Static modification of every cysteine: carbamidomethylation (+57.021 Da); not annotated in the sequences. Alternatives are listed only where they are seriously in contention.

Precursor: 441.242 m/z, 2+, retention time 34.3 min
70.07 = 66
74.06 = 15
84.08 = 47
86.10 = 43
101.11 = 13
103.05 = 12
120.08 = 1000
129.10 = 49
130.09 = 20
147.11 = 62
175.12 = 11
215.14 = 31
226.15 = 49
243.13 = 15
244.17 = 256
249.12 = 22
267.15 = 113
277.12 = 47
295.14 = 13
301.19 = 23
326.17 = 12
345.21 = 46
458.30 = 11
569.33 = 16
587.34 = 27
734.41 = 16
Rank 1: FFEITPK [confident]
Modified residues: none
Formula: C44H64N8O11
Calculated mass: 880.4695 Da
Share of listed intensity explained: 97%
Backbone bonds with an ion: 6 of 6
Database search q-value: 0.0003
Measured neutral mass: 880.469 Da
What each peak is: 147.11 [y1], 244.17 [y2], 345.21 [y3], 458.30 [y4], 587.34 [y5], 734.41 [y6], 295.14 [b2], 129.10 [y1-H2O], 130.09 [y1-NH3], 226.15 [y2-H2O], 569.33 [y5-H2O], 267.15 [a2], 215.14 [int(IT)], 243.13 [int(EI)], 249.12 [int(FE-CO)], 277.12 [int(FE)], 70.07 [imm(P)], 74.06 [imm(T)], 84.08 [imm(K-NH3)], 86.10 [imm(L/I)], 101.11 [imm(K)], 120.08 [imm(F)]

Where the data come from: The proteins were cleaved with trypsin. Fragmentation: HCD.